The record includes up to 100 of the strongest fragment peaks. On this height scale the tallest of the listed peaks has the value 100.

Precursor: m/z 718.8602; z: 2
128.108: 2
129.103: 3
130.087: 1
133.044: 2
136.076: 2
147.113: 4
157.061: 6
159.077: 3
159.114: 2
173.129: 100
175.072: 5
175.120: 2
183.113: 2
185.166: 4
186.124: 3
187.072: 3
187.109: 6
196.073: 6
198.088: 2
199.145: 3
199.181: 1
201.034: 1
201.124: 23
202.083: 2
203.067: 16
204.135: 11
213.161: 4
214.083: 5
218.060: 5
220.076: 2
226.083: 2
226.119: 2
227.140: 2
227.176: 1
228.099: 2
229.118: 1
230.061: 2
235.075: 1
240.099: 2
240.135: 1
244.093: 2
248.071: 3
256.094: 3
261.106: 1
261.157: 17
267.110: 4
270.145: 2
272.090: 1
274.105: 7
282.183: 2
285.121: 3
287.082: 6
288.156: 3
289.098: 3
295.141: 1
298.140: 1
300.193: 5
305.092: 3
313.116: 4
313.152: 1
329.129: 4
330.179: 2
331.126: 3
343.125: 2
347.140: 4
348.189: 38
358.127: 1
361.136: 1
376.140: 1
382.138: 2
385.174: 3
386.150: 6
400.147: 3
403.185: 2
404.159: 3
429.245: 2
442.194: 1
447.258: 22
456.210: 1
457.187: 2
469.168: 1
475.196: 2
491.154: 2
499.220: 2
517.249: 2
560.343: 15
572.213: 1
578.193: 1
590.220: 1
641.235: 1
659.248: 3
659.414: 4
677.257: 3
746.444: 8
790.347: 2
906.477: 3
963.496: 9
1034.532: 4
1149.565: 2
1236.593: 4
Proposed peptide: SISDAGC(+57.02)SVIVSGGK 99%
PTMs: carbamidomethylation on C7
Molecular formula: C58H101N17O23S
Theoretical neutral mass: 1435.6977 Da
Error: +5.7 ppm
Share of listed intensity explained: 79%
Cleavages seen: 13 of 14
Species: Mytilus galloprovincialis
Neutral mass: 1435.706 Da
Order not shown by the fragments: S1-I2
Fragment ions:
- 129.103: y1-H2O
- 130.087: y1-NH3
- 133.044: immonium C(cam)
- 147.113: y1
- 159.077: int. DA-CO
- 173.129: a2
- 175.072: int. SD-CO
- 183.113: b2-H2O
- 185.166: int. VI-CO
- 186.124: y2-H2O
- 187.072: int. DA
- 187.109: y2-NH3
- 201.124: b2
- 202.083: int. SGG
- 203.067: int. SD
- 204.135: y2
- 213.161: int. VI
- 218.060: int. GC(+57.02)
- 220.076: int. C(+57.02)S-CO
- 230.061: int. C(+57.02)S-H2O
- 244.093: int. DAG
- 248.071: int. C(+57.02)S
- 256.094: int. SDA-H2O
- 261.157: y3
- 270.145: b3-H2O
- 274.105: int. SDA
- 282.183: int. SVI-H2O
- 287.082: int. GC(+57.02)S-H2O
- 288.156: b3
- 289.098: int. AGC(+57.02)
- 300.193: int. SVI
- 305.092: int. GC(+57.02)S
- 329.129: int. C(+57.02)SV-H2O
- 330.179: y4-H2O
- 331.126: int. SDAG
- 347.140: int. C(+57.02)SV
- 348.189: y4
- 385.174: b4-H2O
- 403.185: b4
- 404.159: int. GC(+57.02)SV
- 429.245: y5-H2O
- 447.258: y5
- 456.210: b5-H2O
- 560.343: y6
- 659.414: y7
- 746.444: y8
- 906.477: y9
- 963.496: y10
- 1034.532: y11
- 1149.565: y12
- 1236.593: y13

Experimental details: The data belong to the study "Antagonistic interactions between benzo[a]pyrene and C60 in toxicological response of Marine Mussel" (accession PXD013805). The sample was sourced from Mytilus galloprovincialis. Sample conditions: material: digestive gland. Protease: trypsin. These spectra were measured on LTQ Orbitrap Velos.